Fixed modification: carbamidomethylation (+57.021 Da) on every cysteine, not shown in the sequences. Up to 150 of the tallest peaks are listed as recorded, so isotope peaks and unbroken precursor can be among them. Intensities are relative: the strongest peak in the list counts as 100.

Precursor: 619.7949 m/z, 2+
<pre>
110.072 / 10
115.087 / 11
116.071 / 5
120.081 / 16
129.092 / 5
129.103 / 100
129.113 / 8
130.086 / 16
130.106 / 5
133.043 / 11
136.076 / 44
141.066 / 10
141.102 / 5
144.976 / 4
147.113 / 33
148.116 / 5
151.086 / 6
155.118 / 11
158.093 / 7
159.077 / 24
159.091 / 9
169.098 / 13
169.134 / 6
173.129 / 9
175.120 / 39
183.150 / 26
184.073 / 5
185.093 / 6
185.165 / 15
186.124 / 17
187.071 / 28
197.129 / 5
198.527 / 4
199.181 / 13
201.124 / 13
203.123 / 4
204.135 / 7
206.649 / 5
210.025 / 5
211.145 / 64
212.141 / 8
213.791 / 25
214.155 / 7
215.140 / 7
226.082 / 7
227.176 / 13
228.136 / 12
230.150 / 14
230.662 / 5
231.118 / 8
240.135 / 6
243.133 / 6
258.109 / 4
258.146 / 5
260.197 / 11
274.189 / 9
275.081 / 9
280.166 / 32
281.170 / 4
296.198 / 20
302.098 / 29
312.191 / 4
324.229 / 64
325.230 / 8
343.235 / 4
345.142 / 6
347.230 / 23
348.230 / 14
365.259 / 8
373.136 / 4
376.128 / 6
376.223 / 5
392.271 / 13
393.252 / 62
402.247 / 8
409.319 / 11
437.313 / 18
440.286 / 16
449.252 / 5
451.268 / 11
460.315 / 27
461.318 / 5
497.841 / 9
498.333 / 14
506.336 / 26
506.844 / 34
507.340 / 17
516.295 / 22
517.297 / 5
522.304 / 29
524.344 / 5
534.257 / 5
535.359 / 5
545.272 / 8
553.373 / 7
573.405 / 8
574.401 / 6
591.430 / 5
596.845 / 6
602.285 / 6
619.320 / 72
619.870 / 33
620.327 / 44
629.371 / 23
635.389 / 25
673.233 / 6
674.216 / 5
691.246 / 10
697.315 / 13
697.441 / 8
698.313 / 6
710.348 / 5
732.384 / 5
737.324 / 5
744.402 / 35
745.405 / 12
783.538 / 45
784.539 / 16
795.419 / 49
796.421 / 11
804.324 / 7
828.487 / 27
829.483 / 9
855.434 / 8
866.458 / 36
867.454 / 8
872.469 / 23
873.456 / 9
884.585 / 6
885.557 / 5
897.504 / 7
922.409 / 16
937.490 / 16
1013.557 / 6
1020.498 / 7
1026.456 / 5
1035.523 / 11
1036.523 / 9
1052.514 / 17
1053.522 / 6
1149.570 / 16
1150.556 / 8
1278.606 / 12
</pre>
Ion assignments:
175.120: y1+ +R
451.268: y3+ +YI
522.304: y4+ +A
635.389: y5+ +I
795.419: y6+ +C
866.458: y7+ +A
937.490: y8+ +A
1052.514: y9+ +D
187.071: b2+ +GE
302.098: b3+ +D
373.136: b4+ +A
158.093: y1-NH3+
159.077: a2+
345.142: a4+
258.109: int DAA
129.113: imm(R)
133.043: imm(C(cam))
136.076: imm(Y)
796.421: y6+ iso1
867.454: y7+ iso1
1053.522: y9+ iso1
Best candidate: GEDAACIAYIR (prob. 99%)
Elemental formula: C52H83N15O18S; Calculated mass: 1237.5761 Da; Error: -0.7 ppm; Matched intensity: 20%; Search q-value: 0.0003; Termini: one end was not made by the enzyme; Residues whose order the peaks leave open: G1-E2, Y9-I10

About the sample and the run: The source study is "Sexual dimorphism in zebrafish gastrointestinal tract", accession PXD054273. The sample is from Danio rerio. Recorded for this sample: material: gastrointestinal tract. Digestion protease: trypsin. MS2 spectra: HCD, acquired on Q Exactive HF.